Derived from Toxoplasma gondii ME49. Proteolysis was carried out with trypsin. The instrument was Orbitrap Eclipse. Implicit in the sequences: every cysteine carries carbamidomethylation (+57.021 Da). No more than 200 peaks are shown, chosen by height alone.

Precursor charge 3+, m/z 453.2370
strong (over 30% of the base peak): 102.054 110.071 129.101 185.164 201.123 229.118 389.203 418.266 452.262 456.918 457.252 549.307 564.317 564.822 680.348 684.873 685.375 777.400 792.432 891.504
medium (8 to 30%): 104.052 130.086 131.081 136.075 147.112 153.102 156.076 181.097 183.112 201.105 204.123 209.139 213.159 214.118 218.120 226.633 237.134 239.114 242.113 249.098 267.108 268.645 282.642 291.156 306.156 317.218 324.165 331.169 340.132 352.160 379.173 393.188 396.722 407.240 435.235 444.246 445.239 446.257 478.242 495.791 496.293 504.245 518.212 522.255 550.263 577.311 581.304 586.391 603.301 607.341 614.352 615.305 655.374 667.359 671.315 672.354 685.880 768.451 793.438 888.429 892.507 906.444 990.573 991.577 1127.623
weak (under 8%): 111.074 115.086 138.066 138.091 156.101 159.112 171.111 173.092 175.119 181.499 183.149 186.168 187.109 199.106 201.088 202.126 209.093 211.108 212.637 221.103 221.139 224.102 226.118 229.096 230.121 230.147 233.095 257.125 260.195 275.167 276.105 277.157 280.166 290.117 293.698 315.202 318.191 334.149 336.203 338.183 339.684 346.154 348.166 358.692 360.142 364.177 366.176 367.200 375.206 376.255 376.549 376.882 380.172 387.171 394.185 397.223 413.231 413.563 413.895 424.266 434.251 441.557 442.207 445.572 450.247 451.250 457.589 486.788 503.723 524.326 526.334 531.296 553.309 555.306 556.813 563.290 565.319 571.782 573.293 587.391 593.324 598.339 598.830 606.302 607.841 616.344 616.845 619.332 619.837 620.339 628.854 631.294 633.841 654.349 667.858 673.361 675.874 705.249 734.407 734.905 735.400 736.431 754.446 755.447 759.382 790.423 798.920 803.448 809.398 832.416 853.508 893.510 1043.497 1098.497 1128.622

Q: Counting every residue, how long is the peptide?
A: It contains 12 residues.

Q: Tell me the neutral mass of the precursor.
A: 1356.689 Da, i.e. (m/z − 1.00728) × 3.

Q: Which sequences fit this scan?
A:
1) KSVHEPMMTGLK (firm)

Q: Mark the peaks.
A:
147.112	y1
260.195	y2
317.218	y3
159.112	y3²⁺
418.266	y4
549.307	y5
680.348	y6
777.400	y7
389.203	y7²⁺
906.444	y8
1043.497	y9
522.255	y9²⁺
615.305	y11²⁺
315.202	b3
226.633	b4²⁺
581.304	b5
291.156	b5²⁺
339.684	b6²⁺
809.398	b7
1098.497	b10
606.302	b11²⁺
129.101	y1-H2O
130.086	y1-NH3
201.123	y4-NH3²⁺
531.296	y5-H2O
888.429	y8-H2O
199.106	b2-NH3
434.251	b4-H2O
435.235	b4-NH3
218.120	b4-NH3²⁺
563.290	b5-H2O
282.642	b5-NH3²⁺
331.169	b6-NH3²⁺
553.309	a5
290.117	int MTG
306.156	int SVH-H2O
324.165	int SVH
348.166	int VHE-H2O
360.142	int PMM
366.176	int VHE
518.212	int PMMTG
631.294	int PMMTGL
102.054	immonium E
104.052	immonium M
110.071	immonium H
111.074	immonium H isotope

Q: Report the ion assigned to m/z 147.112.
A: The signal at m/z 147.112 is annotated y1: the last residue (K), charge 1+.